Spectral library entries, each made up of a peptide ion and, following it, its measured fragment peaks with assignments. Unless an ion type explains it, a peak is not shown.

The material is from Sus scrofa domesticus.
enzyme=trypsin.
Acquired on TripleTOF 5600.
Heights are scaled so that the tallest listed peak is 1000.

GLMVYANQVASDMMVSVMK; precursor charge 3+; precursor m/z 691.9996
104.053,179(immonium M) 136.074,54(immonium Y) 143.117,99(a2) 171.112,82(b2) 203.121,86(int. MV-CO)
231.116,52(int. MV) 235.105,54(int. YA) 243.109,102(int. NQ) 278.153,137(y2) 302.153,334(b3)
314.145,73(int. ANQ) 334.108,63(int. SDM) 349.151,65(int. YAN) 373.227,88(a4) 377.220,73(y3)
401.221,162(b4) 464.254,318(y4) 477.207,135(int. YANQ) 563.323,204(y5) 635.322,78(b6)
694.364,278(y6) 825.402,216(y7) 860.394,109(b8-NH3) 877.424,173(b8) 940.430,249(y8)
1027.461,584(y9) 1080.488,75(y10-H2O) 1098.497,1000(y10) 1197.573,223(y11)
Certainty: high

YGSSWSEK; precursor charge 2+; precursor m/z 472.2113
130.085,24(y1-NH3) 136.074,308(immonium Y) 221.090,197(b2) 258.145,19(y2-H2O) 276.154,24(y2)
363.187,63(y3) 377.150,24(b4-H2O) 463.207,212(precursor-H2O²⁺) 549.269,68(y4) 636.302,164(y5)
723.329,603(y6) 762.351,72(y7-H2O) 780.352,1000(y7)
Certainty: high

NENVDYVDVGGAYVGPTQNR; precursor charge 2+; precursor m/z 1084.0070
216.102,84(a2) 226.086,127(b2-H2O) 244.092,332(b2) 358.137,211(b3) 378.165,84(int. VDY)
457.203,84(b4) 615.320,253(y5) 672.342,749(y6) 735.281,84(b6) 771.403,127(y7)
834.366,127(b7) 931.380,127(b8-H2O) 934.460,127(y8) 1005.521,127(y9) 1044.519,99(y10-H2O)
1048.475,84(b9) 1119.563,1000(y11) 1218.623,423(y12) 1333.658,422(y13) 1432.711,338(y14)
Certainty: high

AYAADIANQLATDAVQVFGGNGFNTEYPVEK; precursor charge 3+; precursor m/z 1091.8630
207.112,135(a2) 228.135,64(int. VQ) 235.109,131(b2) 243.108,87(int. NQ) 258.145,173(y2-H2O)
276.154,173(y2) 288.119,85(int. ATD) 306.145,167(b3) 326.172,128(int. PVE) 472.276,1000(y4)
474.198,110(b5-H2O) 489.236,81(int. EYPV) 492.213,159(b5) 577.302,97(a6) 605.296,156(b6)
635.341,382(y5) 676.331,145(b7) 764.378,91(y6) 865.423,80(y7) 901.405,93(b9-NH3)
918.429,217(b9) 979.461,138(y8) 1014.493,82(b10-NH3) 1031.519,196(b10) 1102.552,96(b11)
1183.577,154(y10) 1318.638,86(b13) 1354.623,125(y12) 1389.675,159(b14) 1411.650,242(y13)
Certainty: high

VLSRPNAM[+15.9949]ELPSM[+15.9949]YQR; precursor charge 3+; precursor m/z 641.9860
185.165,74(a2) 213.156,42(b2) 399.184,92(y6²⁺) 456.290,25(b4) 507.763,158(b9²⁺)
564.297,60(b10²⁺) 613.276,37(y4) 636.317,89(precursor-NH3³⁺) 710.430,42(a7) 733.361,497(y6-CH4SO)
738.435,93(b7) 797.362,1000(y6) 885.463,38(b8) 910.451,76(y7) 912.935,59(y15²⁺)
1014.507,435(b9) 1039.506,51(y8) 1063.585,51(b10-CH4SO) 1127.592,129(b10) 1711.791,166(y14)
Certainty: high

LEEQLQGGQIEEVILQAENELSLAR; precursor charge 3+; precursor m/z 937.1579
229.120,85(int. EV) 359.241,85(y3) 372.180,95(b3) 446.269,209(y4) 482.221,142(b4-H2O)
500.245,161(b4) 559.354,227(y5) 596.295,85(b5-NH3) 741.377,233(b6) 802.448,267(y7)
855.425,115(b8) 931.483,512(y8) 983.474,313(b9) 985.492,76(y9-NH3) 1002.520,822(y9)
1113.535,151(y10-NH3) 1130.586,1000(y10) 1225.619,163(b11) 1243.655,520(y11) 1354.653,340(b12)
1356.751,170(y12) 1453.719,217(b13) 1455.840,95(y13)
Certainty: high